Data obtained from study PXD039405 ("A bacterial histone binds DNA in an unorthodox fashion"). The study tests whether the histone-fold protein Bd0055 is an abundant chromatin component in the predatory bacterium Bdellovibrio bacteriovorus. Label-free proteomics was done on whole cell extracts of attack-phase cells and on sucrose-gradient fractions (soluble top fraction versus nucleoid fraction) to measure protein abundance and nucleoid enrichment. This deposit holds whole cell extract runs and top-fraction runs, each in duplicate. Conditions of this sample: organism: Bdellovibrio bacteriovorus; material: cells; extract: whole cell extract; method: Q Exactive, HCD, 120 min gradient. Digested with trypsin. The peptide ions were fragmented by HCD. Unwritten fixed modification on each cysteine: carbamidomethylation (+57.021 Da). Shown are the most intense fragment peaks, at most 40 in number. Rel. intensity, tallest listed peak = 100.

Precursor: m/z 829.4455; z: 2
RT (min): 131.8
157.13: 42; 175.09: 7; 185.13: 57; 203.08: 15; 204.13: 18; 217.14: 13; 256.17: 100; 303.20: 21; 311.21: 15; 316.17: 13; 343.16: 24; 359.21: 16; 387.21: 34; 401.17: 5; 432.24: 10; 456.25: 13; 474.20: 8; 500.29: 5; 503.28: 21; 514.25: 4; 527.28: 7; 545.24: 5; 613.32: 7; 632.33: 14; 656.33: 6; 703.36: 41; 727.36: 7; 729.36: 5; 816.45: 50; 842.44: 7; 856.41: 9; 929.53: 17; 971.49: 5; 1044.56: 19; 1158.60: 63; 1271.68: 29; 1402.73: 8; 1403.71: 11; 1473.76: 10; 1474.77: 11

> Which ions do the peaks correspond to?
a2+ 157.13
int. AM-CO 175.09
b2+ 185.13
int. AM 203.08
y2+ 204.13
b3+ 256.17
y3+ 303.20
int. IAM 316.17
int. IND 343.16
a4+ 359.21
b4+ 387.21
int. AEAE 401.17
y4+ 432.24
int. INDI 456.25
int. MIND 474.20
b5+ 500.29
y5+ 503.28
y6+ 632.33
y7+ 703.36
b7+ 729.36
y8+ 816.45
b8+ 842.44
y9+ 929.53
y10+ 1044.56
y11+ 1158.60
y12+ 1271.68
y13+ 1402.73
y14+ 1473.76
y14+ M+1 1474.77

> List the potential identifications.
1) AIAMINDIIAEAEVGK (0.99)

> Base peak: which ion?
The peak at m/z 256.17 belongs to b3+, i.e. the first 3 residues (AIA), charge 1+.

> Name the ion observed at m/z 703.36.
You are looking at y7+ at m/z 703.36, which corresponds to the last 7 residues (AEAEVGK), charge 1+.